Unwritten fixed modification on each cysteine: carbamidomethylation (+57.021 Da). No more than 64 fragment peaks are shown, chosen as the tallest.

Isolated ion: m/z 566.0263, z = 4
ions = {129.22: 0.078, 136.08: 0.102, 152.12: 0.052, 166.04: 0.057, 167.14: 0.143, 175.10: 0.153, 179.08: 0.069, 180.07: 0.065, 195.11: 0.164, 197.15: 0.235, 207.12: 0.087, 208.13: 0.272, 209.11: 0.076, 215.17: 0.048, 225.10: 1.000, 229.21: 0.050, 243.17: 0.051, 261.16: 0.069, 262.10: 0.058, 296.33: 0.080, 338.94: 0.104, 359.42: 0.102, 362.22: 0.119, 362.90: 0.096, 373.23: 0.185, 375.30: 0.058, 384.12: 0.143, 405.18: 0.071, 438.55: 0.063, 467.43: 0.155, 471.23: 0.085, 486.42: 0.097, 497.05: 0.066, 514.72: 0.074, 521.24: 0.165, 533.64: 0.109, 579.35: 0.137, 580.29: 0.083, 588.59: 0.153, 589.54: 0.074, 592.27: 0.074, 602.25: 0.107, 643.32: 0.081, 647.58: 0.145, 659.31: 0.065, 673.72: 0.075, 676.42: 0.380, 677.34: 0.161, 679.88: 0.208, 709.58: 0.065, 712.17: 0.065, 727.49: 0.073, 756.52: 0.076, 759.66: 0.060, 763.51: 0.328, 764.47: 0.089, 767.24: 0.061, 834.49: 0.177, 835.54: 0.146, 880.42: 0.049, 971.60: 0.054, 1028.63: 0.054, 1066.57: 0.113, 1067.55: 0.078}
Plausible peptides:
1) SHPGGGDHVFIQ[Deamidated]GHASPGIYAR - 90%
Modified residues: deamidation on Q12 | Molecular formula: C100H145N31O30 | Calculated mass: 2260.0774 Da | Error: -0.6 ppm | Matched intensity: 50% | Protein: Pyruvate dehydrogenase E1 component (aceE, A0R0B0) | Residues: 157-178 | Protein's organism: Mycolicibacterium smegmatis | Precursor neutral mass: 2260.076 Da | Order taken from the database: S1-H2, G4-H8, F10-Q12, G18-A21
Fragment assignments: y1 = 175.10, y5 = 579.35, y6 = 676.42, y6++ = 338.94, y7 = 763.51, y8 = 834.49, y9 = 971.60, y9++ = 486.42, y10 = 1028.63, y13++ = 709.58, y19+++ = 647.58, y20+++ = 679.88, b2 = 225.10, b8++ = 373.23, y2-NH3 = 229.21, y6-NH3 = 659.31, b2-H2O = 207.12, a2 = 197.15, Imm-Y = 136.08, y6 isotope = 677.34, y7 isotope = 764.47

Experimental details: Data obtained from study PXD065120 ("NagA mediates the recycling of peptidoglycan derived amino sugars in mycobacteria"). organism=Mycolicibacterium smegmatis. Experimental condition: material: whole cells; medium: Middlebrook 7H9; time: mid-exponential phase (OD600 0.8); genotype: wild type. Protease: trypsin. MS used: Orbitrap Fusion. Fragment tolerance: 0.5 m/z.